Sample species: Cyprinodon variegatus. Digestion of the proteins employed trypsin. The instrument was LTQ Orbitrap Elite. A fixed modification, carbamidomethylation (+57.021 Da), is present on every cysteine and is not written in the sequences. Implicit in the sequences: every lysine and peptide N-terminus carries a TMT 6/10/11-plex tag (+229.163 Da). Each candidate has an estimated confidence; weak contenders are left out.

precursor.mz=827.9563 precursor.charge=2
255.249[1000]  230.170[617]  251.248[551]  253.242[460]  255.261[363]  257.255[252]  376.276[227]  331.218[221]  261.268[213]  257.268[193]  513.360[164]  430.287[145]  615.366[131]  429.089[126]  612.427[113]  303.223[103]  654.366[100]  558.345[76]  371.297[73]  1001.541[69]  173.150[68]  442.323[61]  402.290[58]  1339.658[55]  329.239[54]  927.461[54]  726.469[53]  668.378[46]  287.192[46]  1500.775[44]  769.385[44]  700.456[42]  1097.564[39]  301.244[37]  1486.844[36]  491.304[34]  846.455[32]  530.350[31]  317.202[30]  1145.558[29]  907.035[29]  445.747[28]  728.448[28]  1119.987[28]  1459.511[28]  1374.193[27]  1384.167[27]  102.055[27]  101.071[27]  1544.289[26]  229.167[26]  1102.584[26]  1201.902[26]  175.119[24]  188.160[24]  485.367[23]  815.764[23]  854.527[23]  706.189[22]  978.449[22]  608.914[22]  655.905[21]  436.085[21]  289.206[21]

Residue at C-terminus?
Residue: lysine (K).

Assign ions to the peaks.
376.28 → y1 +K
491.30 → y2 +D
654.37 → y3 +Y
927.46 → y6 +SAD
1097.56 → y8 +GI
331.22 → b1 +T
430.29 → b2 +V
558.35 → b3 +Q
615.37 → b4 +G
728.45 → b5 +I
1001.54 → b8 +SAD
303.22 → a1
402.29 → a2
530.35 → a3
700.46 → a5
101.07 → imm Q
230.17 → tag ion

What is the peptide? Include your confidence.
TVQGISADYDK
Estimated probability: 99%
Lower-ranked matches: n/a

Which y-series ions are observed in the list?
y1, y2, y3, y6 and y8.

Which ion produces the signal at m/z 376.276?
m/z 376.276 is labelled y1, which refers to the last residue (K), charge 1+.

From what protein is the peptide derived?
Eukaryotic translation initiation factor 1 (A0A3Q2D289), residues 46 to 56.

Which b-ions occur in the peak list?
b1, b2, b3, b4, b5 and b8.